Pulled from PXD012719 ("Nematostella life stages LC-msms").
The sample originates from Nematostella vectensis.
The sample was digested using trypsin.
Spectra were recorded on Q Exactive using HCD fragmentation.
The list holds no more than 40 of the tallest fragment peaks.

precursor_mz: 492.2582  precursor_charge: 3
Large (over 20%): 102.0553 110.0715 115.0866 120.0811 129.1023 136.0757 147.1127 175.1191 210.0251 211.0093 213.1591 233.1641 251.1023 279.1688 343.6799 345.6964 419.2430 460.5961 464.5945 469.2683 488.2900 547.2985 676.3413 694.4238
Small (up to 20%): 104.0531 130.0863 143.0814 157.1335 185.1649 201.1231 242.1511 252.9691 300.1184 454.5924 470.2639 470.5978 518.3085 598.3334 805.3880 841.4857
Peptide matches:
#1 AGLLDVTEEQMIR: secure, 99%
PTMs: none; Chemical formula: C62H107N17O22S; Precursor error: +2.1 ppm; Share of listed intensity explained: 20%; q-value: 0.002; Precursor neutral mass: 1473.753 Da; Order not shown by the fragments: A1-L3, L4-D5, V6-T7, M11-I12
Fragment matches: immonium E (102.0553), immonium M (104.0531), y1 (175.1191), b3 (242.1511), y3 (419.2430), b5 (470.2639), y4 (547.2985), y5 (676.3413), y6 (805.3880)